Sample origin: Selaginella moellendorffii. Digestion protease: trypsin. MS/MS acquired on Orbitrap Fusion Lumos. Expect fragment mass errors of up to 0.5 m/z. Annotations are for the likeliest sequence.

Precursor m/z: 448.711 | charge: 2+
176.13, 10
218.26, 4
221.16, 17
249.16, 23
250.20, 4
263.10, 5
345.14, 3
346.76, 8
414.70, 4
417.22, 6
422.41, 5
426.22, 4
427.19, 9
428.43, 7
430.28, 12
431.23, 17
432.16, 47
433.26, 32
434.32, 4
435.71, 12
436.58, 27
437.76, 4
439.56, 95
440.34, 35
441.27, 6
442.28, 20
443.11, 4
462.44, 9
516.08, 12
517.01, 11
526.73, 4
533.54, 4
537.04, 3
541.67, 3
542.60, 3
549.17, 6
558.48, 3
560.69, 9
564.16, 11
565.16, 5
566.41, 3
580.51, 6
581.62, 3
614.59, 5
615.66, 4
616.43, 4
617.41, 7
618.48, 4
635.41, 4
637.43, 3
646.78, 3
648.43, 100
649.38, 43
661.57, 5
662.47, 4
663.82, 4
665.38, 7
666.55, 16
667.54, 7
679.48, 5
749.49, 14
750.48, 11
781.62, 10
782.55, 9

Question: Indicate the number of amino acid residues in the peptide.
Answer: It has 7 residues.

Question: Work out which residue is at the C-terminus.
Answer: K (lysine).

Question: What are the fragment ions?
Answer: 218.26 = y2 +AK | 462.44 = y4 +DE | 648.43 = y5 +W | 749.49 = y6 +T | 249.16 = b2 +FT | 679.48 = b5 +WDE | 417.22 = b3-H2O | 221.16 = a2 | 439.56 = parent-H2O^2 | 649.38 = y5 isotope

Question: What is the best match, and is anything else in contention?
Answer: FTWDEAK (99%)

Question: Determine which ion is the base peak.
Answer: Peak m/z 648.43 -> y5: the last 5 residues (WDEAK), charge 1+.

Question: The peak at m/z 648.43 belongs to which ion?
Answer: Identity of m/z 648.43: y5 - the last 5 residues (WDEAK), charge 1+.

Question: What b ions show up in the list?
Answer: b2 and b5.

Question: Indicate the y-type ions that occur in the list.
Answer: y2, y4, y5 and y6.